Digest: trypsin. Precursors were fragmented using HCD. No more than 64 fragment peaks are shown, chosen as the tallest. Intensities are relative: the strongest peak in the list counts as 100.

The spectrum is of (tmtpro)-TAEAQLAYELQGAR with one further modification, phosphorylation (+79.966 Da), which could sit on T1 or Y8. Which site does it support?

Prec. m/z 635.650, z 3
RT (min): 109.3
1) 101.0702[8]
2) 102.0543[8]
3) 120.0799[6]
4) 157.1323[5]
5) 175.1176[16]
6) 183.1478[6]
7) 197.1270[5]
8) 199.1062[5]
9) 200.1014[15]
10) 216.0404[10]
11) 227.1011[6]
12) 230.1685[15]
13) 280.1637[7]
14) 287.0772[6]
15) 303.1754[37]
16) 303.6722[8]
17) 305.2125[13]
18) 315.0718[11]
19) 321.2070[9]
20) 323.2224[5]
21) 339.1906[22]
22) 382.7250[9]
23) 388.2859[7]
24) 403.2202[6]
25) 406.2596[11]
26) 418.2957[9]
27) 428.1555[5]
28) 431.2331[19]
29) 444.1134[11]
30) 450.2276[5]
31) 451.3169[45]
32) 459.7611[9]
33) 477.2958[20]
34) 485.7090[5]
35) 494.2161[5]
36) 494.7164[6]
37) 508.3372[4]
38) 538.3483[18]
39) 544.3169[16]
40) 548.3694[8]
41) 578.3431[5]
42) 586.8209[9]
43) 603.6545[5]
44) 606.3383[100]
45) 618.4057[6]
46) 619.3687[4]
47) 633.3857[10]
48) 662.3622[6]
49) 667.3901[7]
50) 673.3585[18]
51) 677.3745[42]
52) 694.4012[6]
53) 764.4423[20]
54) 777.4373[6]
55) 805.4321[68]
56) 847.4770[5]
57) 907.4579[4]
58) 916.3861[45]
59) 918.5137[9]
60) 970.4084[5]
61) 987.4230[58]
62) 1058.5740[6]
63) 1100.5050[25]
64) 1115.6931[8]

Placement on Y8 fits b3+ at 606.3383, b5+ at 805.4321 and y8+ at 987.4230; placement on T1 does not. The peptide is (tmtpro)-TAEAQLAY(ph)ELQGAR, with the modification on Y8.

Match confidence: confident
Annotation: 175.1176 = y1+, 303.1754 = y3+, 431.2331 = y4+, 544.3169 = y5+, 673.3585 = y6+, 916.3861 = y7+, 987.4230 = y8+, 494.2161 = y8++, 1100.5050 = y9+, 406.2596 = b1+, 477.2958 = b2+, 606.3383 = b3+, 677.3745 = b4+, 805.4321 = b5+, 918.5137 = b6+, 578.3431 = a3+, 777.4373 = a5+, 200.1014 = internal-AQ, 287.0772 = internal-AY(ph)-CO, 315.0718 = internal-AY(ph), 428.1555 = internal-LAY(ph), 444.1134 = internal-AY(ph)E, 101.0702 = imm(Q), 102.0543 = imm(E), 216.0404 = imm(Y(ph)), 305.2125 = whole tag, 494.7164 = y8++ 13C